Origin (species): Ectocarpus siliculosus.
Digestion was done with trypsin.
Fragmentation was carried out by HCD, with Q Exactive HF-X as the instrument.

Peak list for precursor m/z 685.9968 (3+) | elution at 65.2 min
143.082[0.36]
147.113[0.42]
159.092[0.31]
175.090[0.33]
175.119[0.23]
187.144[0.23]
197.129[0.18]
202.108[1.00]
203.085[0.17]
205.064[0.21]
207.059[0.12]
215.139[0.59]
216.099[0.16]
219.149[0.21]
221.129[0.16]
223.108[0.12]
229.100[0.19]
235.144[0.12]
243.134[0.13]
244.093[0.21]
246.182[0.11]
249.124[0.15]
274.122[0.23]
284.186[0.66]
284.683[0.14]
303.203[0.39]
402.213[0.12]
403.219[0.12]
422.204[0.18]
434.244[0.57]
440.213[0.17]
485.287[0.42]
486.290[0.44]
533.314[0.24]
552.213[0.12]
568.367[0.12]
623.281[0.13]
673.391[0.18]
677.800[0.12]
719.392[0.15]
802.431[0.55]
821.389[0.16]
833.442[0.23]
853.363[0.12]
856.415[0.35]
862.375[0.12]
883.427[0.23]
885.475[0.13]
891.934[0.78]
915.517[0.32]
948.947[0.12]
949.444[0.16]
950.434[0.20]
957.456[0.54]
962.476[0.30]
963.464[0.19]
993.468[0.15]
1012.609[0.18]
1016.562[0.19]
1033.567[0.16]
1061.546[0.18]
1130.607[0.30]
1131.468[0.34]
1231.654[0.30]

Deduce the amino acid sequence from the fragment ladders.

The precursor, m/z 685.9968 with charge state 3+, has neutral mass 2054.969 Da.

y series, read from the C-terminus, starting from water plus a proton (19.018):
y1 147.113: +128.095 = K
y2 246.182: +99.069 = V
y3 303.203: +57.021 = G
y4 434.244: +131.041 = M
y5 533.314: +99.070 = V
y6 719.392: +186.078 = W
y7 833.442: +114.050 = N
y8 962.476: +129.034 = E
y9 1061.546: +99.070 = V
y11 1231.654: +170.108 = perhaps A + V, or G + L/I (order unknown)
Final y -> MH+: 824.32 = an unassigned stretch

Starting from a proton (1.007), the b series reads from the N-terminus:
b2 143.082: +142.075 = perhaps A + A
b3 274.122: +131.040 = M

The complement of y 1231.654 lies 551.21 from b 274.122: an unassigned stretch

Sequence with mass gaps: [142.075]M[551.21][170.108]VENWVMGVK.

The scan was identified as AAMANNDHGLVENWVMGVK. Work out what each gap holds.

The gap of 142.075 is AA, calculated 142.074.
The gap of 551.21 is ANNDH, calculated 551.209.
The gap of 170.108 is GL, calculated 170.106.
Peptide mass: 2054.967 Da (calculated).

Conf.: 99%
Peak labels:
  143.082 b2
  147.113 y1
  159.092 Imm-W
  246.182 y2
  274.122 b3
  303.203 y3
  434.244 y4
  533.314 y5
  719.392 y6
  833.442 y7
  856.415 y15^2
  883.427 y16-NH3^2
  891.934 y16^2
  948.947 y17-NH3^2
  949.444 y17-NH3^2 isotope
  957.456 y17^2
  962.476 y8
  1061.546 y9
  1231.654 y11